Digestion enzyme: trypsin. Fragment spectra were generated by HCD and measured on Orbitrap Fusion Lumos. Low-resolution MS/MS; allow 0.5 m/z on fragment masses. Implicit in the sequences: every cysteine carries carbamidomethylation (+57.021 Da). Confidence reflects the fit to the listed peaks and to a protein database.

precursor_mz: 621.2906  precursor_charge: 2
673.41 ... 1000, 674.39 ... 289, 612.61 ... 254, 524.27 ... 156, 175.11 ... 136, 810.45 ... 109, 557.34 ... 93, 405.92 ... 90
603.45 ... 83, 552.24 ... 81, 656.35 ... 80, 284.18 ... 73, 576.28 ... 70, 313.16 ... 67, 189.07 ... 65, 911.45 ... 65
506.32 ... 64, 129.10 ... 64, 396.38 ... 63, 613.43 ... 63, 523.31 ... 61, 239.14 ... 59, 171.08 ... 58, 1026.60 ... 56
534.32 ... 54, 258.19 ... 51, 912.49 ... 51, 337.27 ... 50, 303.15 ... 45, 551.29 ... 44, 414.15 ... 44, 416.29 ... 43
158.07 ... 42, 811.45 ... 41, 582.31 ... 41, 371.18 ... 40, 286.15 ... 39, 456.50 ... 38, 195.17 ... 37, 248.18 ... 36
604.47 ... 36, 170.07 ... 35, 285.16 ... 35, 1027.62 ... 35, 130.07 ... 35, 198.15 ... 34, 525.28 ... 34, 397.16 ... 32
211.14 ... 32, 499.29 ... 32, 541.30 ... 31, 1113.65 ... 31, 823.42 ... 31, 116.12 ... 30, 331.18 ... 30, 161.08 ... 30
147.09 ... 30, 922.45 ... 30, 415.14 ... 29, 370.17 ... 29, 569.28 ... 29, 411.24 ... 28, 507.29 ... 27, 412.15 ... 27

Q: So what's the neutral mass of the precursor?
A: From (m/z − 1.00728) × 2 we get 1240.567 Da.

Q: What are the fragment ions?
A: 673.41 y5 | 674.39 y5 M+1 | 612.61 prec-H2O^2 | 175.11 y1 | 810.45 y6 | 557.34 y9^2 | 405.92 y6^2 | 552.24 b5-NH3 | 656.35 y5-NH3 | 576.28 y4 | 313.16 b3-H2O | 1026.60 y8 | 337.27 y5^2 | 551.29 b5-H2O | 414.15 b4-H2O | 416.29 y3 | 158.07 y1-NH3 | 811.45 y6 M+1 | 286.15 y2-NH3 | 1027.62 y8 M+1 | 198.15 b2-H2O | 541.30 a5 | 1113.65 y9 | 331.18 b3 | 922.45 b8-NH3 | 569.28 b5

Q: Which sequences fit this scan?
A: {"QSDTHPCLQR": "very high"}

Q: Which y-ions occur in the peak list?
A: y1, y3, y4, y5, y6, y8 and y9.

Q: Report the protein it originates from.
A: Succinate dehydrogenase subunit (Tb08.26E13.310, Q57X18), residues 321 to 330.